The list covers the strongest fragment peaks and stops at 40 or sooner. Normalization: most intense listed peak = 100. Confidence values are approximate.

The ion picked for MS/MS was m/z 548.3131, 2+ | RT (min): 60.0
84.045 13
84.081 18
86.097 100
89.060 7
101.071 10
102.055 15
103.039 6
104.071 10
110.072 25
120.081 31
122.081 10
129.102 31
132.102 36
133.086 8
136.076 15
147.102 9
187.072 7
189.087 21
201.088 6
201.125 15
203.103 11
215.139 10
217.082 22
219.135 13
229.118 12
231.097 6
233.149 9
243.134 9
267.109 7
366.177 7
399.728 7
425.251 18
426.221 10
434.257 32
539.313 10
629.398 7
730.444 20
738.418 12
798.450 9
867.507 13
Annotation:
132.102,y1 +L
629.398,y5
730.444,y6 +T
867.507,y7 +H
434.257,y7++
229.118,b2 +VE
366.177,b3 +H
426.221,b7++
425.251,y7-H2O++
201.125,a2
215.139,int(TI)
267.109,int(EH)
84.045,immonium E-H2O
86.097,immonium L/I
102.055,immonium E
110.072,immonium H
Match: VEHTIRDIL
Estimated confidence: near certain
Modifications: none; Calculated monoisotopic mass: 1094.6084 Da; Error: +3.0 ppm; Bond coverage: 5 of 8; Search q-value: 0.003; Taxon: Homo sapiens; Order not shown by the fragments: V1-E2, I5-D7

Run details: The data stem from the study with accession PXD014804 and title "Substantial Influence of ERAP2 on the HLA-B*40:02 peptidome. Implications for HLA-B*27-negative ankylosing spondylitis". The sample is from Homo sapiens. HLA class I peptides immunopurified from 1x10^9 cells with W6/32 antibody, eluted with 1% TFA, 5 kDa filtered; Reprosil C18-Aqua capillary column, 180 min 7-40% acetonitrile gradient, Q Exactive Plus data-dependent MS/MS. The sample: strain: HMy2.C1R transfected with HLA-B*40:02; material: B lymphoblastoid cells; extract: HLA class I-bound peptides (W6/32 immunoaffinity, acid elution). Peptides analyzed as is, no protease digest. Fragmentation | HCD.